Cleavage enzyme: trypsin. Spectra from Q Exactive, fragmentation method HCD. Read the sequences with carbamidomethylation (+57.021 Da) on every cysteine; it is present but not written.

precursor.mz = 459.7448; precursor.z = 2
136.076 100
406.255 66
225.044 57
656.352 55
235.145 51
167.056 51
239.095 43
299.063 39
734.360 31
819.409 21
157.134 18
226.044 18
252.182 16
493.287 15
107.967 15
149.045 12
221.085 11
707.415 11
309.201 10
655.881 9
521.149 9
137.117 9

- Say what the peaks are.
  imm(Y) = 136.08 | y4 = 406.26 | y6 = 656.35 | a2 = 235.15 | y7 = 819.41 | y2 = 252.18 | y5 = 493.29 | y3 = 309.20 | y1-H2O = 137.12

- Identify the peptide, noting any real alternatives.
  VYYSPGPK(+8.01) [very high, 99%]

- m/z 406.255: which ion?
  For m/z 406.255, the assignment is y4: the last 4 residues (PGPK), charge 1+.